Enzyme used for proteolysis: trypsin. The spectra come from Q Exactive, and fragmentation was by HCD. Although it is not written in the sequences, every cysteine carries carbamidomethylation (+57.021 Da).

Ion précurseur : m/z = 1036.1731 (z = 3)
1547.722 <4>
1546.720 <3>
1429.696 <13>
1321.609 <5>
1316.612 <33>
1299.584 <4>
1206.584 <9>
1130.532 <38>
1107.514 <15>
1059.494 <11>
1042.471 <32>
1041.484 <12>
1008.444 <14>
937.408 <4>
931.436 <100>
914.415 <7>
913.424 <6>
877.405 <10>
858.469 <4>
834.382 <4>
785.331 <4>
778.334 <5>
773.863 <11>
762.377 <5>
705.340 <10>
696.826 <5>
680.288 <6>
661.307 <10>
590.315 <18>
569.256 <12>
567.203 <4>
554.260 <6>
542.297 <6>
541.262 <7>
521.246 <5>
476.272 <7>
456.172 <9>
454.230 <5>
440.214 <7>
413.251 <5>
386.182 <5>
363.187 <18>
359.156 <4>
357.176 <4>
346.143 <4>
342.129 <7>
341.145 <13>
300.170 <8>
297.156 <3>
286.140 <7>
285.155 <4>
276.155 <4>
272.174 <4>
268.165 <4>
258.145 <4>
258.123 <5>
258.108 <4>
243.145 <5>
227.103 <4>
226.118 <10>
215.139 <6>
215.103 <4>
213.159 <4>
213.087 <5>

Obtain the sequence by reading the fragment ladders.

The precursor at m/z 1036.1731 with charge 3+ has a neutral mass of 3105.497 Da.

y series, reading in from the C-terminus, initial value water plus a proton (19.018):
y2 276.155: +257.137 = a gap that may be E + K, or R + T (this step gives no order)
y3 363.187: +87.032 = S
y4 476.272: +113.085 = L/I
y5 590.315: +114.043 = N
y6 705.340: +115.025 = D
y7 834.382: +129.042 = E
y8 931.436: +97.054 = P
y9 1059.494: +128.058 = Q
y10 1130.532: +71.038 = A
y11 1316.612: +186.080 = W
y12 1429.696: +113.084 = L/I
Gap between the last y ion and the whole peptide (MH+): 1676.81 = a stretch that the mass alone does not identify

b series, read from the N-terminus, starting from a proton (1.007):
b(n) 285.155: +284.148 = a gap that may be Q + R (this step gives no order)
b(n) 413.251: +128.096 = K
b(n) 542.297: +129.046 = E
b(n) 762.377: +220.080 = a gap that may be G + Y (this step gives no order)
b(n) 877.405: +115.028 = D
b(n) 1008.444: +131.039 = M
b(n) 1107.514: +99.070 = V
b(n) 1206.584: +99.070 = V
b(n) 1321.609: +115.025 = D

Across the two ladders, b 1321.609 to the complement of y 1429.696: 356.21 = a stretch that the mass alone does not identify

The steps fix [284.148]KE[220.080]DMVVD[356.21]LWAQPEDNLS[257.137], where a mass stands for residues that they leave open. Read L as L or I.

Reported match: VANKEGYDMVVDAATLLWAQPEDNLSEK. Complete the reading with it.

284.148 = VAN (calculated 284.148)
220.080 = GY (calculated 220.085)
356.21 = AATL (calculated 356.206)
257.137 = EK (calculated 257.138)
Its calculated mass is 3105.496 Da, and the precursor gives 3105.497.

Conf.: confident
Assignments:
- y2, 276.16
- y3, 363.19
- y4, 476.27
- y5, 590.32
- y6, 705.34
- y7, 834.38
- y8, 931.44
- y9, 1059.49
- y10, 1130.53
- y11, 1316.61
- y12, 1429.70
- b3, 285.16
- b4, 413.25
- b5, 542.30
- b7, 762.38
- b8, 877.41
- b9, 1008.44
- b10, 1107.51
- b10++, 554.26
- b11, 1206.58
- b12, 1321.61
- b12++, 661.31
- b13++, 696.83
- y2-H2O, 258.15
- y8-H2O, 913.42
- y8-NH3, 914.42
- y9-H2O, 1041.48
- y9-NH3, 1042.47
- y9-H2O++, 521.25
- y11-NH3, 1299.58
- b15-H2O, 1546.72
- b15-H2O++, 773.86
- VD internal, 215.10
- TL internal, 215.14
- QP internal, 226.12
- PE internal, 227.10
- NK internal, 243.15
- DAA internal, 258.11
- WA internal, 258.12
- LW-CO internal, 272.17
- VDA internal, 286.14
- AQP internal, 297.16
- LW internal, 300.17
- PED internal, 342.13
- DMV internal, 346.14
- VDAA internal, 357.18
- DAAT internal, 359.16
- WAQ internal, 386.18
- PEDN internal, 456.17
- PEDNL internal, 569.26
- b15-H2O iso1, 1547.72